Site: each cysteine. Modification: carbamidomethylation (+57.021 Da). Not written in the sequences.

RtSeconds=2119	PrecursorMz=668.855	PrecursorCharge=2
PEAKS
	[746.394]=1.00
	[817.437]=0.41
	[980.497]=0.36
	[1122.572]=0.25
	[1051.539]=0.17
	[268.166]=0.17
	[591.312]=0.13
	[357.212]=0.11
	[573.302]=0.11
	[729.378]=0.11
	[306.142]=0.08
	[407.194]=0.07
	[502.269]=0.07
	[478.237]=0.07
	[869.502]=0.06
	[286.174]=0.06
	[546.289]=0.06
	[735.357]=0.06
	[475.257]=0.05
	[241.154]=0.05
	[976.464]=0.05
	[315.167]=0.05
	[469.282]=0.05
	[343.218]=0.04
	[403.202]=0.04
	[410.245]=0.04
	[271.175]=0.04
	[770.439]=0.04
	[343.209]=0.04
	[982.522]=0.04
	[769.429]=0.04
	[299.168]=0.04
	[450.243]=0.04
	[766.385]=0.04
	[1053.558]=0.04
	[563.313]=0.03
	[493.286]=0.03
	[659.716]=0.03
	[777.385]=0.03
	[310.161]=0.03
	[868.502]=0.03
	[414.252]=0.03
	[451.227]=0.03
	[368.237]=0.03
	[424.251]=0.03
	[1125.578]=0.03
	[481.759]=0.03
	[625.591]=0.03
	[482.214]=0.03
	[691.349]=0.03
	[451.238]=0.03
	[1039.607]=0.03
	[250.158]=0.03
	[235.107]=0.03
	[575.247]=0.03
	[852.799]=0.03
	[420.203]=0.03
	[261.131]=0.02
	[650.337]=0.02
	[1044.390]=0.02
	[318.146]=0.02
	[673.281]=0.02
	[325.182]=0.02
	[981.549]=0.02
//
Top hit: LTAAYAPFVNGGR [99%]
Elemental formula: C61H93N17O17; Calculated monoisotopic mass: 1335.6935 Da; Explained intensity: 65%; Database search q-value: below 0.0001; Neutral mass: 1335.695 Da; Order not fixed by the main ion series: L1-T2, P7-F8, N10-R13
Peak annotations: internal AY 235.107, b3-18 268.166, b3 286.174, internal AAY 306.142, b4 357.212, y4 403.202, internal TAAY 407.194, y5 502.269, b6-18 573.302, b6 591.312, y7-17 729.378, y7 746.394, y8 817.437, y9 980.497, y10 1051.539, y11 1122.572
Probable second peptide in the scan: GAGLAVVNQIAPAR, charge 2, m/z 668.89; its peaks: b4 299.168, y3 343.209, y7 769.429, y8 868.502

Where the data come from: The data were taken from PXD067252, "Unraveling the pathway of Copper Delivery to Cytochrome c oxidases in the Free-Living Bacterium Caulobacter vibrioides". Material from Caulobacter vibrioides NA1000 was analysed. Recorded for this sample: strain: NA1000; material: whole cells. The protease here was trypsin. The data come from timsTOF Pro.